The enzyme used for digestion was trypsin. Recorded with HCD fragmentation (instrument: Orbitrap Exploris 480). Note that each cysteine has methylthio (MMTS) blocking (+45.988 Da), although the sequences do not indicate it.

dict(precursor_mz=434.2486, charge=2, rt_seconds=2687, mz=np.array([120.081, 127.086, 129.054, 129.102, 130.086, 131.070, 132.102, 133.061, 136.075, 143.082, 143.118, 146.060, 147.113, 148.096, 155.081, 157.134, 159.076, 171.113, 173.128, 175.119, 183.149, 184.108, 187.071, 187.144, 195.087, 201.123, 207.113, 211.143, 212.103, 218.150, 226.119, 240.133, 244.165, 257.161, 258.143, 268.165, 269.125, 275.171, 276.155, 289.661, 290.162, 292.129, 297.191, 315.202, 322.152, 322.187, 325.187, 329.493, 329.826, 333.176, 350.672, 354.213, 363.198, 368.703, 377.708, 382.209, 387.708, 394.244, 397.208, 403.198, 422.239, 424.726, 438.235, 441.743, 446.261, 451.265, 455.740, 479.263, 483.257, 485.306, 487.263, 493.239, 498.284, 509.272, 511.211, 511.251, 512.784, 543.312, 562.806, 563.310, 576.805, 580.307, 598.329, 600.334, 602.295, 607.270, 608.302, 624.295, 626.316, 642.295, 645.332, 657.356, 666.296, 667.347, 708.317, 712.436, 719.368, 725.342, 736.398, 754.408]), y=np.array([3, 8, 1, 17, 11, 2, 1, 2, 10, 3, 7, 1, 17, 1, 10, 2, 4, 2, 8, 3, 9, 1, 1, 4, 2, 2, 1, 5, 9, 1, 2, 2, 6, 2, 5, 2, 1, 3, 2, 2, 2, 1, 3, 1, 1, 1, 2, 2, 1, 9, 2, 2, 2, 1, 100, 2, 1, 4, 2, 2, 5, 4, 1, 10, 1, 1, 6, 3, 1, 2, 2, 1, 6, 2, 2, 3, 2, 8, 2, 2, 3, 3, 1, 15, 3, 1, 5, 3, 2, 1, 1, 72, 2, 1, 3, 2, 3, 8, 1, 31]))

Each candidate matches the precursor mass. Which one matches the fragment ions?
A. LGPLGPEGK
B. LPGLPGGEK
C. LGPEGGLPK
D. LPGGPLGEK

D, namely LPGGPLGEK. In terms of matched b and y ions, the counts are 7 for A, 9 for B, 9 for C and 13 for D.

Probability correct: 0.99
Explained peaks: 127.086 int. PG-CO; 129.102 y1-H2O; 130.086 y1-NH3; 143.118 int. LG-CO; 147.113 y1; 155.081 int. PG; 159.076 int. GE-CO; 171.113 int. LG; 183.149 a2; 187.071 int. GE; 211.143 b2; 212.103 int. PGG; 258.143 y2-H2O; 268.165 b3; 276.155 y2; 297.191 a4; 325.187 b4; 333.176 y3; 368.703 y8-H2O++; 377.708 y8++; 394.244 a5; 397.208 int. PLGE; 422.239 b5; 446.261 y4; 479.263 int. PGGPLG; 543.312 y5; 600.334 y6; 657.356 y7; 736.398 y8-H2O; 754.408 y8